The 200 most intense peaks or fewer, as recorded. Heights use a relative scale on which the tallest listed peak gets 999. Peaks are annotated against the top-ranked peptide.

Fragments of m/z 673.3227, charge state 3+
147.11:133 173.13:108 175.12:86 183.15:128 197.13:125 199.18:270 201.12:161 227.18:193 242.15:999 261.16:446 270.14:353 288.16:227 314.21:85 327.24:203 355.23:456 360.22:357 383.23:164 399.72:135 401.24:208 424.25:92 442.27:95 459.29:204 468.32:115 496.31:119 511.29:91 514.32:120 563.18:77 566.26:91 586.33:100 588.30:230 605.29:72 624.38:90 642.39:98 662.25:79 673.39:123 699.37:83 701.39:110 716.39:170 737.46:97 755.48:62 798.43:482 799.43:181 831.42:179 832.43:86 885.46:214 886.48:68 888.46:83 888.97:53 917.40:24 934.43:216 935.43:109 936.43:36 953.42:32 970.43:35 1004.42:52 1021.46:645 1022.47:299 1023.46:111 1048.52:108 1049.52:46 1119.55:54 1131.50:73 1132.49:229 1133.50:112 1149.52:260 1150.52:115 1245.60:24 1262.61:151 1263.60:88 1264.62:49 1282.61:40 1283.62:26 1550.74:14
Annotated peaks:
m/z 175.12: y(1)
m/z 588.30: y(5)
m/z 701.39: y(6)
m/z 798.43: y(7)
m/z 399.72: y(7)++
m/z 885.46: y(8)
m/z 1048.52: y(9)
m/z 1119.55: y(10)
m/z 1282.61: y(11)
m/z 605.29: b(5)
m/z 970.43: b(8)
m/z 953.42: b(8)-NH3
m/z 799.43: y(7) M+1
m/z 1049.52: y(9) M+1
m/z 1283.62: y(11) M+1
Likeliest peptide: TEFNLMYAYSPLNAMPR 99%
Mods: none | Error: +1.2 ppm | Cleavages seen: 9 of 16 | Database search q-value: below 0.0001 | Protein match: Histone-lysine N-methyltransferase SETD5 (Setd5, Q5XJV7) | Protein positions: 979-995 | Organism: Mus musculus
Further peaks fit a co-eluting peptide: GAIILSSLLQSCDQEVVNK (3+, m/z 673.03): y(1) 147.11, b(3) 242.15, y(2) 261.16, b(4) 355.23, y(3) 360.22, y(4) 459.29, b(5) 468.32, b(7) 642.39, y(6) 716.39, y(7) 831.42, y(8) 934.43, y(9) 1021.46, y(10) 1149.52, y(11) 1262.61

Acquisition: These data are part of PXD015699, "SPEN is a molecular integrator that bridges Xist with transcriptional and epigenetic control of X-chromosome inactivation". Biological source: Mus musculus. The protease used was trypsin. Measured on Q Exactive HF-X (HCD).